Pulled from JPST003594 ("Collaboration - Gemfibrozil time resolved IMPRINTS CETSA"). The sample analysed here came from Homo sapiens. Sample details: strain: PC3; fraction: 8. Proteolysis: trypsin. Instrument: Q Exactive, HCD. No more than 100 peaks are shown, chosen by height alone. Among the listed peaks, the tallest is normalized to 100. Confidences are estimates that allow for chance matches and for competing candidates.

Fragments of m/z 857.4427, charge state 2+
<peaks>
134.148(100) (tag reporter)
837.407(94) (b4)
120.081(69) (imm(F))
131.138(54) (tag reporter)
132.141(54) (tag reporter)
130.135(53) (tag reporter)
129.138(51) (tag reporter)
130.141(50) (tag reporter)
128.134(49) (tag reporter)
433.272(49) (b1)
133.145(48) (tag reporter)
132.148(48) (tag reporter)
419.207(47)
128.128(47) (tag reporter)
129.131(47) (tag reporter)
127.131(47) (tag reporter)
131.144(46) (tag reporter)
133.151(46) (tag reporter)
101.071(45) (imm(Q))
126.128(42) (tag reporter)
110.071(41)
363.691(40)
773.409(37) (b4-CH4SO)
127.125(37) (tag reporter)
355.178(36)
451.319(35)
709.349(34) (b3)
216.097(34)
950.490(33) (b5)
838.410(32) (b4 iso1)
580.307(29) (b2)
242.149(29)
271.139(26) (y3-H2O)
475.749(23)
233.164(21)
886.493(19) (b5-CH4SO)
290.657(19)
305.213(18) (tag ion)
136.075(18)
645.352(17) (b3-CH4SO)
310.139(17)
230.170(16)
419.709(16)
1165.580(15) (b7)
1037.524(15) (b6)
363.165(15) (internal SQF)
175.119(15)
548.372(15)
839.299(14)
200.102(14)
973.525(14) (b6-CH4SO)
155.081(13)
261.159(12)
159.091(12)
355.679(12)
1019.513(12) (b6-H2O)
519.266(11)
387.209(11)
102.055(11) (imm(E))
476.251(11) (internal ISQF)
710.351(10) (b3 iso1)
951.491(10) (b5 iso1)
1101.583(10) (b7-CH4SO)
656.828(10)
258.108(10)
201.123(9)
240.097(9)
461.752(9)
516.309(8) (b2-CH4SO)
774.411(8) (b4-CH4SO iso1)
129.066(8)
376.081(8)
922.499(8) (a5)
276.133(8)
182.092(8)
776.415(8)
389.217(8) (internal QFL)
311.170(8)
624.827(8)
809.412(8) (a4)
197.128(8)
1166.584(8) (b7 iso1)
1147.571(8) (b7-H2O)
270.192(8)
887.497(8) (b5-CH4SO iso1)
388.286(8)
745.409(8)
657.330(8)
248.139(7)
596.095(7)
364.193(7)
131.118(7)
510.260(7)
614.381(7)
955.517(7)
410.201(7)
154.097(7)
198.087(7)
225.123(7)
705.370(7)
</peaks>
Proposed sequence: [TMTpro]-QM[Oxidation]EQISQFLQAA
ID confidence: 99%
PTMs: a TMTpro tag on the N-terminus and oxidation on M2 | Molecular formula: C68[13C]7H121N17[15N]2O24S | Bond coverage: 7 of 11 | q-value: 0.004 | Source protein: Transgelin-2 (TAGLN2, P37802) | Taxon: Homo sapiens | Observed mass: 1712.871 Da | Residues the ladder does not order: F8-A12